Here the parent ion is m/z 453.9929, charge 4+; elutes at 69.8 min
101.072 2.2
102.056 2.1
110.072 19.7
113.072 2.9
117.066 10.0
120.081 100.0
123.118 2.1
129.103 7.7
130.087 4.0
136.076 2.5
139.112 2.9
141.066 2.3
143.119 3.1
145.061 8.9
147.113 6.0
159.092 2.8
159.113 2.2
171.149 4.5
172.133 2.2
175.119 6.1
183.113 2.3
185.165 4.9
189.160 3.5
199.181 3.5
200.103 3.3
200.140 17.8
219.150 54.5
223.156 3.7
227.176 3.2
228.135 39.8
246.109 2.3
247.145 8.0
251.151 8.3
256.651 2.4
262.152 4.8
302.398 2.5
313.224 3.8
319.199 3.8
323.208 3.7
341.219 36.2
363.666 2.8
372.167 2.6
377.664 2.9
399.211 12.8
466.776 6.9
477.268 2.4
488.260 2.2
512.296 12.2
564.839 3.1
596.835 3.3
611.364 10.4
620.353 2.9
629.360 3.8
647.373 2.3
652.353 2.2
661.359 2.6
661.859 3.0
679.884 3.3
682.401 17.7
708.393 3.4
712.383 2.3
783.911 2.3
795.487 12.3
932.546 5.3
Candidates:
  FVSGTEM(ox)LHLAVLHSR (confidence 0.99)
Formula: C80H129N23O23S
Calculated mass: 1811.9352 Da
Precursor mass error: +4.0 ppm
Share of listed intensity explained: 62%
Bond coverage: 11 of 15
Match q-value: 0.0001
Organism: Homo sapiens
Residues the ladder does not order: F1-V2, S3-T5, M7-L8
Ion assignments:
102.056: imm(E)
110.072: imm(H)
117.066: internal SG-CO
120.081: imm(F)
145.061: internal SG
175.119: y1
219.150: a2
223.156: internal LH-CO
246.109: internal SGT
247.145: b2
251.151: internal LH
256.651: y4 2+
262.152: y2
399.211: y3
466.776: y8 2+
512.296: y4
564.839: y10-CH4SO 2+
596.835: y10 2+
611.364: y5
629.360: y11-CH4SO 2+
652.353: y11-H2O 2+
661.359: y11 2+
661.859: y11 2+ isotope
682.401: y6
783.911: y14 2+
795.487: y7
932.546: y8

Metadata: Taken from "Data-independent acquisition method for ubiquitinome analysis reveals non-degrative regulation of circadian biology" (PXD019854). The sample analysed here came from Homo sapiens. Sample details: strain: U2OS; material: cells; treatment: MG132 (proteasome inhibitor); dose: 10 µM; time: 4 h; medium: DMEM with 10% fetal bovine serum; extract: diGly (K-ε-GG) antibody enrichment; fraction: pool P1. Proteins were cut into peptides with trypsin. Run on Q Exactive, fragmented with HCD.